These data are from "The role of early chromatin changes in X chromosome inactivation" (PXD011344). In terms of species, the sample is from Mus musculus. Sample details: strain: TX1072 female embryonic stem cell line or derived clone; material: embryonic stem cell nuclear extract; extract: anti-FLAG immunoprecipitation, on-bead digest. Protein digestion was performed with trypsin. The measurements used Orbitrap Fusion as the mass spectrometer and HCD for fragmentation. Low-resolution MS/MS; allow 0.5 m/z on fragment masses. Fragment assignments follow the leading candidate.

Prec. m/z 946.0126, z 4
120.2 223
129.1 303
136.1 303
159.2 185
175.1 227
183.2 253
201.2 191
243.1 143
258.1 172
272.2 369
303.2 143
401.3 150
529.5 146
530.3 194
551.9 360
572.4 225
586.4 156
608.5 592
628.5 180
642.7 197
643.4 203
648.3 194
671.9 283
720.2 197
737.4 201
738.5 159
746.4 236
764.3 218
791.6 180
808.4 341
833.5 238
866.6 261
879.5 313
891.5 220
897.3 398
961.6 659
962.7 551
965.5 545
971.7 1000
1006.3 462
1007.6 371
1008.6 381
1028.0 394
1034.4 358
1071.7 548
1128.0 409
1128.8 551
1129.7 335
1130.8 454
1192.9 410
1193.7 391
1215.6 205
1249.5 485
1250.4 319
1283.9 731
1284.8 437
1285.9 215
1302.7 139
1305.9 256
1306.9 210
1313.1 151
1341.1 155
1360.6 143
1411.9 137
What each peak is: y1 +R (175.1); y3 +LL (401.3); y3^2 (201.2); y8 (965.5); y9^2 +H (551.9); y10 +I (1215.6); y10^2 (608.5); y15^2 (866.6); y17^2 +PL (971.7); y17^3 (648.3); y18^3 +A (671.9); y19^2 +E (1071.7); y21^2 +EL (1192.9); y22^2 +L (1249.5); y23^2 +L (1305.9); b6 (746.4); b7 +S (833.5); b8 +Q (961.6); b10^2 +PI (586.4); b13^2 +LLE (764.3); b23^2 (1283.9); y7-NH3 (891.5); y20^2 or b30^3 (1128.0); imm. F (120.2); imm. Y (136.1)
Candidate sequences:
#1 SREIFLSQPILLELEAPLKICGDIHGQYTDLLR - 99%
PTMs: none
Elemental formula: C171H278N44O50S
Intensity explained: 46%
Bond coverage: 16 of 32
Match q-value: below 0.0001
From protein: Serine/threonine-protein phosphatase PP1-beta catalytic subunit (Ppp1cb, P62141)
Measured neutral mass: 3780.021 Da
Order not fixed by the main ion series: S1-L6, P9-I10, P17-L18, K19-D23, G26-D30